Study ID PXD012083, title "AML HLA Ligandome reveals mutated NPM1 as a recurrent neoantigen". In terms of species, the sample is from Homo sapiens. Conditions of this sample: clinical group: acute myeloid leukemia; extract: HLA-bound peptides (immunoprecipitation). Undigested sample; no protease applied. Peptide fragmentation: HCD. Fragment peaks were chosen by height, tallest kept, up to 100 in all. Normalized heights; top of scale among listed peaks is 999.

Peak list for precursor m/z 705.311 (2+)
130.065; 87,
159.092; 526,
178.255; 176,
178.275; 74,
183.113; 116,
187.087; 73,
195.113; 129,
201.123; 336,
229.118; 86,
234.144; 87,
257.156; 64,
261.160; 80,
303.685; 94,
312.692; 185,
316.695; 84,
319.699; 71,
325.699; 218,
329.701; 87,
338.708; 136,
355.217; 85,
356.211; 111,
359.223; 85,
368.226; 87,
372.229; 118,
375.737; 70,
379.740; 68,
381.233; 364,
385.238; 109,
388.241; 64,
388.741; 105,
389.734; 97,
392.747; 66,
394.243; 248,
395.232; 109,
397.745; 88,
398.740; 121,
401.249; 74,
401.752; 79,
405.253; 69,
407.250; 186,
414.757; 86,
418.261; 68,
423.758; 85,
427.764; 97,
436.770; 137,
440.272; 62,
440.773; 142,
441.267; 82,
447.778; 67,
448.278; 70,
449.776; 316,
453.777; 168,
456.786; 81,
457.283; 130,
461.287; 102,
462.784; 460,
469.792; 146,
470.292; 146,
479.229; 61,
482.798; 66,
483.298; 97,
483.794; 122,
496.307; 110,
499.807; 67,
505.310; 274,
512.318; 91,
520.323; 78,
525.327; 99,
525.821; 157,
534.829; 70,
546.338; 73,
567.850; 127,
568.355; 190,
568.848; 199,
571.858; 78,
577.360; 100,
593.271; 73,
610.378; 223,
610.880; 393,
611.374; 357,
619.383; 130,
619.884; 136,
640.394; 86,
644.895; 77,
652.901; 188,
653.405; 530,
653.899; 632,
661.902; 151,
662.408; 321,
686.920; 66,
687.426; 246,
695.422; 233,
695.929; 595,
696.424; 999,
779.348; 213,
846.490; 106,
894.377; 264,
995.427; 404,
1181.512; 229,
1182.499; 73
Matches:
- EVWTDWNNMSK	90%
PTMs: none
Chemical formula: C62H88N16O20S
Theoretical neutral mass: 1408.6082 Da
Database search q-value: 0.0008
Protein match: Cilia- and flagella-associated protein 68 (CFAP68, Q9H5F2)
Residues: 39-49
Precursor neutral mass: 1408.607 Da
Residues whose order the peaks leave open: E1-V2, N8-M9, S10-K11
Annotated peaks: 159.092 (immonium W); 201.123 (a2); 229.118 (b2); 234.144 (y2); 479.229 (y4); 593.271 (y5); 779.348 (y6); 894.377 (y7); 995.427 (y8); 1181.512 (y9)